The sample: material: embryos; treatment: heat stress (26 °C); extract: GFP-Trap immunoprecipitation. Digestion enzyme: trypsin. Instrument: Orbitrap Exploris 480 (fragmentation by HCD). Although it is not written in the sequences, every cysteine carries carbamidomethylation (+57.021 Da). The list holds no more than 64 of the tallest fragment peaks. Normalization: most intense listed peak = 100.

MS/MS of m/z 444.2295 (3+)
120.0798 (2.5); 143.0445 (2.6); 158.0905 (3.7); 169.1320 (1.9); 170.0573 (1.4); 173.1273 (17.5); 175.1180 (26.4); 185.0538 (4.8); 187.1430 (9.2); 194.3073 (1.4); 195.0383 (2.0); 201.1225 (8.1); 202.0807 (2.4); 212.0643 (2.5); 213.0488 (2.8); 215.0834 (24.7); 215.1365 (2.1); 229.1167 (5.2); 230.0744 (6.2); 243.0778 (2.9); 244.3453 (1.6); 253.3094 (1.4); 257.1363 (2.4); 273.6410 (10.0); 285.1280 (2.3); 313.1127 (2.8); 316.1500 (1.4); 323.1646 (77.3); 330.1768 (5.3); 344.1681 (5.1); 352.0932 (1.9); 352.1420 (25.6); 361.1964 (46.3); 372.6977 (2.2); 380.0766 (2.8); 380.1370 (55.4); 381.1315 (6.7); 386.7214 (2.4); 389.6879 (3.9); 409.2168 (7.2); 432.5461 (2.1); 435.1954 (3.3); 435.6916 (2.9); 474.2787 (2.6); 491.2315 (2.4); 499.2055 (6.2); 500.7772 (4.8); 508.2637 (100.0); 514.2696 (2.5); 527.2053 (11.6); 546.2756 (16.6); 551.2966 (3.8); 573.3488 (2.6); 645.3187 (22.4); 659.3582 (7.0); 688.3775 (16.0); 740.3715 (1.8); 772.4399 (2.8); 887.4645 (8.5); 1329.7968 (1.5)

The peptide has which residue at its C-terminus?
Arginine, symbol R.

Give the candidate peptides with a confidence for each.
DNTIDLIHSFR - 99%

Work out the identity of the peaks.
120.08 immonium F | 158.09 y1-NH3 | 175.12 y1 | 202.08 a2 | 212.06 b2-H2O | 213.05 b2-NH3 | 230.07 b2 | 273.64 y4^2 | 313.11 b3-H2O | 330.18 y5^2 | 386.72 y6^2 | 409.22 y3 | 500.78 y8^2 | 546.28 y4 | 551.30 y9^2 | 659.36 y5 | 772.44 y6 | 887.46 y7

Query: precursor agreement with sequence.
That is an error of -0.8 ppm, since the calculated m/z is 444.2298.